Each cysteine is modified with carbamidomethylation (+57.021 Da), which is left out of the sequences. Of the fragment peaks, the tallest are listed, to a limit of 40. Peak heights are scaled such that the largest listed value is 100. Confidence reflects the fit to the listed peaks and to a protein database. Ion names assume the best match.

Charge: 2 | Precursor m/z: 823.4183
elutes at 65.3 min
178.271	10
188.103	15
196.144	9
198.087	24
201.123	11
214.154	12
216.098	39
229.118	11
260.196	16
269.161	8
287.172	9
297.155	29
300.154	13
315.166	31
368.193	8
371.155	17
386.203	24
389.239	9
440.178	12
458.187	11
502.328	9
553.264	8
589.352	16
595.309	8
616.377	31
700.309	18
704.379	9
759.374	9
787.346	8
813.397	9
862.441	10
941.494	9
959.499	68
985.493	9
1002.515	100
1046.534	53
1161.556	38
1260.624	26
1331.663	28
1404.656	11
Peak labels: y(2) +IK at 260.196 | y(3) +E at 389.239 | y(4) +I at 502.328 | y(5) +S at 589.352 | y(6) +D at 704.379 | y(8) +GT at 862.441 | y(9) +P at 959.499 | y(10) +S at 1046.534 | y(11) +D at 1161.556 | y(12) +V at 1260.624 | y(13) +A at 1331.663 | b(2) +NT at 216.098 | b(3) +V at 315.166 | b(4) +A at 386.203 | y(9)-H2O at 941.494 | b(2)-H2O at 198.087 | b(3)-H2O at 297.155 | b(4)-H2O at 368.193 | a(2) at 188.103 | a(3) at 287.172 | internal TV at 201.123 | internal PGTD at 371.155 | internal PGTDS at 458.187
Proposed peptide: NTVAVDSPGTDSIEIK
Chance of being right: 0.99
Elemental formula: C69H116N18O28
Calculated monoisotopic mass: 1644.8206 Da
Precursor error: +0.9 ppm
From protein: MORN repeat-containing protein 5 (g.29835, A0A1B6EN50)
Precursor neutral mass: 1644.822 Da
Order not shown by the fragments: N1-T2, G9-T10, I15-K16

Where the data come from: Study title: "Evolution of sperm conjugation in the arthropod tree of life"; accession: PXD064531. Sample details: organism: Cuerna striata; material: spermatostyles (pooled from several males); extract: SDS-PAGE gel slice, in-gel tryptic digest; fraction: gel slice 3. The protease here was trypsin. Acquired on Orbitrap Fusion Lumos.